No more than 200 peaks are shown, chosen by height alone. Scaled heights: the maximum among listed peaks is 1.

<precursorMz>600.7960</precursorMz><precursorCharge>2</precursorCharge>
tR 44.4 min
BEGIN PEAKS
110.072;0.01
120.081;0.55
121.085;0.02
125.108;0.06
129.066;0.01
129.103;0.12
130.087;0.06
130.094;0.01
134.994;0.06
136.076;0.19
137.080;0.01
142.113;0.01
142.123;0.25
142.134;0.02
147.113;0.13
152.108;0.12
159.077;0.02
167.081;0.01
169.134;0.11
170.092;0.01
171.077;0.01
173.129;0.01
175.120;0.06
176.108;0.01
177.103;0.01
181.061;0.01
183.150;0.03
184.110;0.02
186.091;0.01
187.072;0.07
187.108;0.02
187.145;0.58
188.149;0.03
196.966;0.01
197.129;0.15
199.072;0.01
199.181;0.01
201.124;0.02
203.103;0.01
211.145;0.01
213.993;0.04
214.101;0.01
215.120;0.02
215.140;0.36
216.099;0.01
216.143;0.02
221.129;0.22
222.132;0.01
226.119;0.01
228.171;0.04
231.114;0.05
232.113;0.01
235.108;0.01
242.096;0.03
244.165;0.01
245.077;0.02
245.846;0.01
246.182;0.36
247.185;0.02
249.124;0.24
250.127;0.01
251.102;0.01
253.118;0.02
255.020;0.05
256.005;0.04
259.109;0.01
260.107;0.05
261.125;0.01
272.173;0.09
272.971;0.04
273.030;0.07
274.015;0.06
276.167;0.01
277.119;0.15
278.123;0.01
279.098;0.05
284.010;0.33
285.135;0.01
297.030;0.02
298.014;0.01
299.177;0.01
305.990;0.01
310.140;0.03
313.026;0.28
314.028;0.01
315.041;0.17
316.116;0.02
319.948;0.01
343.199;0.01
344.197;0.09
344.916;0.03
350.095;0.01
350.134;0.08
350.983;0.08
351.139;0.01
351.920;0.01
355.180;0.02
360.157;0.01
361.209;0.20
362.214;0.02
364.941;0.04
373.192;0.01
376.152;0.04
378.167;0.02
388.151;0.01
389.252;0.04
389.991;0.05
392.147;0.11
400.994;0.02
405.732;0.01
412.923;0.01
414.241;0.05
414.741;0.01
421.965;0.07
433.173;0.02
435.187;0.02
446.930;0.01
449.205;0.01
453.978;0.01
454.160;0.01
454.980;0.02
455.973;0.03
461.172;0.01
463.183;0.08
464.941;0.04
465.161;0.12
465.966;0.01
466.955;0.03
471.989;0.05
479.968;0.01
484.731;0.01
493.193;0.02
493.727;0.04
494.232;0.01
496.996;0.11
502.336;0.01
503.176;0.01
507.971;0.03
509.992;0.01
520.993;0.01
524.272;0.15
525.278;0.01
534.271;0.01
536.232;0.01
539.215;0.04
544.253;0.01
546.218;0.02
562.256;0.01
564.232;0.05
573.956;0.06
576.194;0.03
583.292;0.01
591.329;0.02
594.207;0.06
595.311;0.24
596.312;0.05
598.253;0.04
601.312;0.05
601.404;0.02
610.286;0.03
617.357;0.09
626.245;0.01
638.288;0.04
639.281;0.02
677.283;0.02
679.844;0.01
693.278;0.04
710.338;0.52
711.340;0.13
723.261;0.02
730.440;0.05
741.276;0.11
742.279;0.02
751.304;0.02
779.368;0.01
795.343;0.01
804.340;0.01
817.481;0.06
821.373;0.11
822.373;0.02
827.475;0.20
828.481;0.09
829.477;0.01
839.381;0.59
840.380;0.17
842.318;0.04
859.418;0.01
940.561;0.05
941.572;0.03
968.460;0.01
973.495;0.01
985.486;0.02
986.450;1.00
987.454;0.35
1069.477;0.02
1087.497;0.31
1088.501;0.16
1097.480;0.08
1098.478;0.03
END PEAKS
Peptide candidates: {"LTFEN[Deamidated]AYDVK": "confident, 99%"}
Calculated monoisotopic mass: 1199.5710 Da
Organism: Homo sapiens
Measured neutral mass: 1199.577 Da
Residues whose order the peaks leave open: none
Fragment matches:
y1 147.113
y2 246.182
y3 361.209
y4 524.272
y5 595.311
y6 710.338
y7 839.381
y8 986.450
y8(2+) 493.727
y9 1087.497
y9(2+) 544.253
b2 215.140
y1-H2O 129.103
y1-NH3 130.087
y2-H2O 228.171
y3-H2O 343.199
y7-H2O 821.373
y9-H2O 1069.477
b2-H2O 197.129
b3-H2O 344.197
a2 187.145
N[Deamidated]A-CO internal 159.077
N[Deamidated]A internal 187.072
TF-CO internal 221.129
TF-H2O internal 231.114
AY internal 235.108
EN[Deamidated] internal 245.077
TF internal 249.124
YD-CO internal 251.102
FE-H2O internal 259.109
FE internal 277.119
YD internal 279.098
EN[Deamidated]A internal 316.116
N[Deamidated]AY internal 350.134
TFE-H2O internal 360.157
TFE internal 378.167
FEN[Deamidated] internal 392.147
AYDV internal 449.205
FEN[Deamidated]A internal 463.183
N[Deamidated]AYD internal 465.161
TFEN[Deamidated] internal 493.193
F immonium 120.081
Y immonium 136.076
F immonium 13C 121.085
Y immonium 13C 137.080
a2 13C 188.149
b2 13C 216.143
TF-CO internal 13C 222.132
y2 13C 247.185
TF internal 13C 250.127
FE internal 13C 278.123
N[Deamidated]AY internal 13C 351.139
y3 13C 362.214
y8(2+) 13C 494.232
y4 13C 525.278
y5 13C 596.312
y6 13C 711.340
y7-H2O 13C 822.373
y7 13C 840.380
y8 13C 987.454
y9 13C 1088.501

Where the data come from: Sample origin: Homo sapiens. The proteins were cleaved with trypsin. Tandem mass spectra were obtained by HCD.